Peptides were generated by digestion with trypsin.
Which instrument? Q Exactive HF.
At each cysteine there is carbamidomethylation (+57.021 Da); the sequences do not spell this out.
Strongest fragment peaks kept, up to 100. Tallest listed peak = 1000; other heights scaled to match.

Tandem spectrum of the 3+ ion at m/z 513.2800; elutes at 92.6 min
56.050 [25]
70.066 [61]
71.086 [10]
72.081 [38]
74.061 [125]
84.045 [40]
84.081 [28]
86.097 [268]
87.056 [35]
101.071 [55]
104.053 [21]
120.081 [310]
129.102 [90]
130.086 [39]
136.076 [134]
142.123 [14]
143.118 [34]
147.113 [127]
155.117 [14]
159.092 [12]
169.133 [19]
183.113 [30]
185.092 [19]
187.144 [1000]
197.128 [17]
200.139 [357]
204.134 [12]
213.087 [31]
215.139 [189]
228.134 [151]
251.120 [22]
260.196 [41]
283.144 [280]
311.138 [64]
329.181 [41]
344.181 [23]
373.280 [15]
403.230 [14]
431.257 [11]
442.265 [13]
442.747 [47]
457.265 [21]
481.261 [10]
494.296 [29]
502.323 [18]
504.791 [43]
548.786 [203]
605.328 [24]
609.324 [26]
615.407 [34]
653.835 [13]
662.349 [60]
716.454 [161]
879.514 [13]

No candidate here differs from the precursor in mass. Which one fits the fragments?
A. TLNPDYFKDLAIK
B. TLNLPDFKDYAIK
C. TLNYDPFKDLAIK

Chosen: B (TLNLPDFKDYAIK). Count of matched b and y ions: 7 for A, 12 for B and 7 for C.

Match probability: 99%
Ions assigned: 70.066: immonium P, 74.061: y1++, 84.081: immonium K-NH3, 86.097: immonium L/I, 87.056: immonium N, 120.081: immonium F, 129.102: y1-H2O, 130.086: y1-NH3, 136.076: immonium Y, 147.113: y1, 185.092: internal PD-CO, 187.144: a2, 197.128: b2-H2O, 200.139: internal LN-CO, 213.087: internal PD, 215.139: b2, 228.134: internal LN, 260.196: y2, 329.181: b3, 442.265: b4, 442.747: y7++, 494.296: y4, 548.786: y9++, 605.328: y10++, 609.324: y5, 653.835: y11-NH3++, 662.349: y11++